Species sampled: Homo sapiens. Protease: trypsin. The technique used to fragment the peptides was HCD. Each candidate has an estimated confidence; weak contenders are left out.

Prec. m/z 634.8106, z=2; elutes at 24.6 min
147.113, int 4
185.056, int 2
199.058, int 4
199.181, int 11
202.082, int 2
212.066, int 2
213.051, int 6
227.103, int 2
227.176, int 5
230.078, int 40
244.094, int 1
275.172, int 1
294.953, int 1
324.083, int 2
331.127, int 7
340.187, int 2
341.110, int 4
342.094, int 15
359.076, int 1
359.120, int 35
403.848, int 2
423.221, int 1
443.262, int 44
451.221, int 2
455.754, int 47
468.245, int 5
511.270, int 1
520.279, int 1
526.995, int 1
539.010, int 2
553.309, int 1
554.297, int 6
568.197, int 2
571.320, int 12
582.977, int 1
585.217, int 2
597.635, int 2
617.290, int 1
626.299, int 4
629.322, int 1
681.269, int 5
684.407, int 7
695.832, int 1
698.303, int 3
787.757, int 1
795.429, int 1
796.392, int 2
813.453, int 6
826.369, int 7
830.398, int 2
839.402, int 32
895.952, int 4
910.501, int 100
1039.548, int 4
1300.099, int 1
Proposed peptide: DNEPEIQPAQK (99%)
Monoisotopic mass: 1267.6044 Da
Precursor mass error: +1.7 ppm
Matched intensity: 80%
Bond coverage: 8 of 10
Taxon: Homo sapiens
Observed mass: 1267.607 Da
Fragment matches:
y1	147.11
a2	202.08
b2-H2O	212.07
b2-NH3	213.05
internal EP	227.10
b2	230.08
internal NE	244.09
y2	275.17
a3	331.13
internal PEI	340.19
b3-H2O	341.11
b3-NH3	342.09
b3	359.12
y4	443.26
y8(2+)	455.75
internal PEIQ	468.25
y9-H2O(2+)	511.27
y9(2+)	520.28
y5-NH3	554.30
y5	571.32
b5	585.22
prec-NH3(2+)	626.30
b6-NH3	681.27
y6	684.41
b6	698.30
y7	813.45
y8	910.50
y9	1039.55